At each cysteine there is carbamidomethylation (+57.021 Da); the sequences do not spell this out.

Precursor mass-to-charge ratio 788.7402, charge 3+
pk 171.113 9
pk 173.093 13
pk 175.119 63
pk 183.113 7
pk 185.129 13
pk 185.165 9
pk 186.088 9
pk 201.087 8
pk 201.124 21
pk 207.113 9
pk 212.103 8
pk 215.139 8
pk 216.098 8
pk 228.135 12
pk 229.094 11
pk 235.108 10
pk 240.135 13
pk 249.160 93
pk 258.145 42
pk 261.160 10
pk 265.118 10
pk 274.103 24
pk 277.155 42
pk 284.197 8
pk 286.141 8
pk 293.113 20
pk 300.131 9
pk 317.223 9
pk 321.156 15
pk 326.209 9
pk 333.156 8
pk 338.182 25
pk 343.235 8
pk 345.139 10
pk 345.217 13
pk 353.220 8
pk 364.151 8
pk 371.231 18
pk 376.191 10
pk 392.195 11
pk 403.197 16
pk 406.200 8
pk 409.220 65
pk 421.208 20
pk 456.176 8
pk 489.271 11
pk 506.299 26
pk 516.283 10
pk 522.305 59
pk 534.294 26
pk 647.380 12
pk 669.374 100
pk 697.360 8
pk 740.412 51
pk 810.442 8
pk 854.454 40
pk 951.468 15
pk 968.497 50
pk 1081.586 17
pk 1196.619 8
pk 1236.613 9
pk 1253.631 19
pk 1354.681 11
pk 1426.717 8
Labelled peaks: 175.119 y1, 338.182 y2, 409.220 y3, 522.305 y4, 669.374 y5, 740.412 y6, 854.454 y7, 968.497 y8, 1081.586 y9, 1196.619 y10, 1253.631 y11, 1354.681 y12, 277.155 b2, 421.208 b4, 534.294 b5, 647.380 b6, 810.442 b7, 321.156 y2-NH3, 392.195 y3-NH3, 951.468 y8-NH3, 1236.613 y11-NH3, 403.197 b4-H2O, 516.283 b5-H2O, 249.160 a2, 506.299 a5, 171.113 internal GI, 173.093 internal AT, 183.113 internal LS-H2O, 185.129 internal IA, 186.088 internal NA, 201.087 internal EA, 201.124 internal LS, 207.113 internal AY-CO, 228.135 internal LN, 229.094 internal NN, 235.108 internal AY, 240.135 internal LSG-H2O, 258.145 internal LSG, 261.160 internal FI, 265.118 internal YE-CO, 274.103 internal TGD, 284.197 internal GIL, 286.141 internal GDL, 293.113 internal YE, 300.131 internal NNA, 333.156 internal NAF, 345.139 internal ATGD, 364.151 internal YEA, 371.231 internal LSGI, 406.200 internal LYE
What it could be:
* YLSGILYEATGDLNNAFIAYR 99%
Mods: none
Calculated mass: 2363.1798 Da
Precursor error: +8.0 ppm
Explained intensity: 90%
Cleavages seen: 17 of 20
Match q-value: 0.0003
Protein's organism: Nitrospira moscoviensis

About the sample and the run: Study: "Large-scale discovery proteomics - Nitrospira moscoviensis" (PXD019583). Taxonomy: Nitrospira moscoviensis. Conditions of this sample: strain: M-1; genome: NZ_CP011801.1; material: cells; medium: NOB mineral salts medium with nitrite; setting: membrane bioreactor, steady state; extract: membrane protein fraction (DDM solubilised). Enzyme: trypsin. Source instrument: Q Exactive.